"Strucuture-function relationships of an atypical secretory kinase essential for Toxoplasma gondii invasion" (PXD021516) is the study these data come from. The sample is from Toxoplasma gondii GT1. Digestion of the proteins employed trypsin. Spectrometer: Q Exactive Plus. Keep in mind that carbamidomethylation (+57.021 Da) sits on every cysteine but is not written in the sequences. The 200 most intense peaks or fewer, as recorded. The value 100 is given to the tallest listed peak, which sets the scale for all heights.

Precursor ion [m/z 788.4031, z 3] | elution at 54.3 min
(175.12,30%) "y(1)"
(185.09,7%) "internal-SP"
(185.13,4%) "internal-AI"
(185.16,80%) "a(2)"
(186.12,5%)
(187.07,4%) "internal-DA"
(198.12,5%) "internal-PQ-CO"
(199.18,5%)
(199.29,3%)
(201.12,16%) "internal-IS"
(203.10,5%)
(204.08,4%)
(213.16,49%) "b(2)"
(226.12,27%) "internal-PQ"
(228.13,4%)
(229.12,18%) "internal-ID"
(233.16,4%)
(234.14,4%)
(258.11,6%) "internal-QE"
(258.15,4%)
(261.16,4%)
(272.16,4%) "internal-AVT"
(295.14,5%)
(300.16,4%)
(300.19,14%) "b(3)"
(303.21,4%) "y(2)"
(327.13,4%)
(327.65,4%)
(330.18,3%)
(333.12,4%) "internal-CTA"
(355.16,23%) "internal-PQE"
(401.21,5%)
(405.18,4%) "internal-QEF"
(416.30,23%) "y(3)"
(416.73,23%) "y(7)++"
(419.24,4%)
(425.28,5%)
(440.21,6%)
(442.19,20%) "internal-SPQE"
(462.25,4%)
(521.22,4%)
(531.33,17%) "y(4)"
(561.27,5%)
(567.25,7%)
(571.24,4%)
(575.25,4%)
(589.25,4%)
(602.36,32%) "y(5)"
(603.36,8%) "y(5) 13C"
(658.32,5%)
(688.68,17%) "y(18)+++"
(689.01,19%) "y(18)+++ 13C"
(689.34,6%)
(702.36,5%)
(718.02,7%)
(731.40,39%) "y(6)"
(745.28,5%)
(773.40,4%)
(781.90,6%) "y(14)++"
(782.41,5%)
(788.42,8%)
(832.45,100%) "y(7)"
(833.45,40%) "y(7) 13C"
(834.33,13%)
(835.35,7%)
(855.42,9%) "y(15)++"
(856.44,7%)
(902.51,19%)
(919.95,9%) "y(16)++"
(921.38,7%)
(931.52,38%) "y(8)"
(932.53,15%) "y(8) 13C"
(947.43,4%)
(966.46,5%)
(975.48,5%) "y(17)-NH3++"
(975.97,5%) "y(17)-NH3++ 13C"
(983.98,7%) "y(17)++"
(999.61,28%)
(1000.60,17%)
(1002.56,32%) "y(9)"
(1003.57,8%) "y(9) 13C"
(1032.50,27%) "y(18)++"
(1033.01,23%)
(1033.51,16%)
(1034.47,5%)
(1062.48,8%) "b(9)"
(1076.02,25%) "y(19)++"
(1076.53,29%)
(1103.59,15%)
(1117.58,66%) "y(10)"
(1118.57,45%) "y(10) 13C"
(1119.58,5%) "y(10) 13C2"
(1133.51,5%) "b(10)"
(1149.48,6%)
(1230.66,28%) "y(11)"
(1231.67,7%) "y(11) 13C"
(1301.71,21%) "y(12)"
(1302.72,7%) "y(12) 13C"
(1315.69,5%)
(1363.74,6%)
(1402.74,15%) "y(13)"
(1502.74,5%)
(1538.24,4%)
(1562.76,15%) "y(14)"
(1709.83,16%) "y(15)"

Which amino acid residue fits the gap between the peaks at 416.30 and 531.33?
The two peaks differ by 115.03; this matches aspartate (D), residue mass 115.03.

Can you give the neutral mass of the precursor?
The calculation (m/z − 1.00728) × 3 returns 2362.187 Da.

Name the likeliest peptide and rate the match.
VISPQEFCTAIDAVTEADIKR
Confidence: 0.99